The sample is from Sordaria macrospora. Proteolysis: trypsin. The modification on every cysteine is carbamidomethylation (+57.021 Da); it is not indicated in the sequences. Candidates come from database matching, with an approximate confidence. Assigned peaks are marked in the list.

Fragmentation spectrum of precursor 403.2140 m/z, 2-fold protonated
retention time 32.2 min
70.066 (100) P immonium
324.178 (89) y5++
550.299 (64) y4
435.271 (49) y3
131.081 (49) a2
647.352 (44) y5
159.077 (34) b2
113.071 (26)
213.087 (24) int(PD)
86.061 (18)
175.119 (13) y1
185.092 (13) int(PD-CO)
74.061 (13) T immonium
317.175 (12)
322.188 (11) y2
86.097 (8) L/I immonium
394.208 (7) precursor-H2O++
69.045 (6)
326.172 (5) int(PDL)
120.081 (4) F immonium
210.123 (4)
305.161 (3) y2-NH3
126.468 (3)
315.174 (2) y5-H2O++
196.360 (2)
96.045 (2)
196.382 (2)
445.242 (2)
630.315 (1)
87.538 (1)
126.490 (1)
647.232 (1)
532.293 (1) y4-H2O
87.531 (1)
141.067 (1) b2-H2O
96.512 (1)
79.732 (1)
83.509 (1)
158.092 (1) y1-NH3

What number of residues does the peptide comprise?
7 residues.

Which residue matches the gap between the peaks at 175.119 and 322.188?
Observed difference: 147.069. Matching residue: phenylalanine (F). Residue mass: 147.068.

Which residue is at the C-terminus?
Arginine (R).

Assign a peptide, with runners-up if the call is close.
GTPDLFR
Confidence: high

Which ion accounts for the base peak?
It is P immonium at m/z 70.066: the immonium ion of proline.